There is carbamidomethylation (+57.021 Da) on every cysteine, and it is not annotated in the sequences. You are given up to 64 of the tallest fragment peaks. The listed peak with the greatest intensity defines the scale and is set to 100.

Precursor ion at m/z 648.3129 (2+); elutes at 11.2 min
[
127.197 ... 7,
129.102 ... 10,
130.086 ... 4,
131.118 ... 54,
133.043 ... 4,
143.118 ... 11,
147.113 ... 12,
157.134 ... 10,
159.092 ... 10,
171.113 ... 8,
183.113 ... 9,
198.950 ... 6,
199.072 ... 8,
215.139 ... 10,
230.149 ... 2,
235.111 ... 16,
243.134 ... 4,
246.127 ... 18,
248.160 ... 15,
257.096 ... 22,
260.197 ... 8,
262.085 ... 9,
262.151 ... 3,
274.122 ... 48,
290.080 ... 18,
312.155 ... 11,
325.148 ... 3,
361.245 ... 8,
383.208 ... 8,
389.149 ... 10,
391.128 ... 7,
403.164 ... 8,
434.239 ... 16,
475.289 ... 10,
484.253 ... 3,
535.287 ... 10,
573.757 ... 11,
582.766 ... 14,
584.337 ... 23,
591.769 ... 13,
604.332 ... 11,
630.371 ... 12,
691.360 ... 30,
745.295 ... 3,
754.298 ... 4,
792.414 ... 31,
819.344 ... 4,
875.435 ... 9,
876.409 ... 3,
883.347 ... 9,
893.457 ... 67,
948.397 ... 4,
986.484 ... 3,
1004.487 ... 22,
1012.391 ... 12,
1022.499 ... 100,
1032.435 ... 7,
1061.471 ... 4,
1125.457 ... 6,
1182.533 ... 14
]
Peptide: LCETTSENTLK
Confidence: secure, 99%
PTMs: only the fixed ones | Molecular formula: C52H90N14O22S | Order not shown by the fragments: none
Annotation: 1022.499 y9, 893.457 y8, 274.122 b2, 792.414 y7, 691.360 y6, 1004.487 y9-H2O, 246.127 a2, 290.080 internal-CE, 582.766 y10-H2O++, 1182.533 y10, 591.769 y10++, 147.113 y1, 604.332 y5, 215.139 internal-TL, 129.102 y1-H2O, 475.289 y4, 262.085 internal-CE-CO, 260.197 y2, 403.164 b3, 361.245 y3, 391.128 internal-CET, 133.043 immonium C(cam), 130.086 y1-NH3

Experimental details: Digestion protease: trypsin. Fragmentation type: HCD.